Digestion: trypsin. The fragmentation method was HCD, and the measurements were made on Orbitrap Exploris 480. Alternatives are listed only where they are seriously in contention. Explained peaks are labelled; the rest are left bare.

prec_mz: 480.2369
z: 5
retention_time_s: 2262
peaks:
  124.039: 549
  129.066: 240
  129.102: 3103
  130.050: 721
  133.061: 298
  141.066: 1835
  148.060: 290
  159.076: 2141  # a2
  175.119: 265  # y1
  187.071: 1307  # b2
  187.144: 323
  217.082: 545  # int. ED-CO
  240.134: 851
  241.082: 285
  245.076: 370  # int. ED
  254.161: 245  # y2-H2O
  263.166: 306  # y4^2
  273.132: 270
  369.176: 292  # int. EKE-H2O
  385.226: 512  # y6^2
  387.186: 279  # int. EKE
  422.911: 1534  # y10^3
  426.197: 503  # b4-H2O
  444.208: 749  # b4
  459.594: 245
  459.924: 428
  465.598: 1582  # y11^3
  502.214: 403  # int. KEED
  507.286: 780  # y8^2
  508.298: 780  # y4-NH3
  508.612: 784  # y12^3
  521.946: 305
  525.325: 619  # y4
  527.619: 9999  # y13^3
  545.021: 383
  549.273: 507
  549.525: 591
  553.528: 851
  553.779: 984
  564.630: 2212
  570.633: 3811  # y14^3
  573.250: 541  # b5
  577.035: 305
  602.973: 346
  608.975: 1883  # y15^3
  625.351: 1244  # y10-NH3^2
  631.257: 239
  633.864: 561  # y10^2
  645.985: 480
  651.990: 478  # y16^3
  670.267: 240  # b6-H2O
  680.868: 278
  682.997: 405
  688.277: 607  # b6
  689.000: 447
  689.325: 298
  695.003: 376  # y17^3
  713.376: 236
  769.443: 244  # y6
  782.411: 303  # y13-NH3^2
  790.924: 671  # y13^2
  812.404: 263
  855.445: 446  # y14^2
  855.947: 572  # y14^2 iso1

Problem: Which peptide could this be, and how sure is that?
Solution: GEKEEDEGEQPRPFPFPRPR (very high)

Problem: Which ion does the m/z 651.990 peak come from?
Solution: m/z 651.990 is y16^3: the last 16 residues (EDEGEQPRPFPFPRPR), charge 3+.

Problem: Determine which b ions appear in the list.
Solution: b2, b4, b5 and b6.

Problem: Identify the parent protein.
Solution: Beta-conglycinin alpha' subunit (CG-1, P11827, Glycine max), residues 90 to 109 (shared; other genes: 3).

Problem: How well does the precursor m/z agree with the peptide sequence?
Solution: Calc. m/z 480.2375, error -1.2 ppm.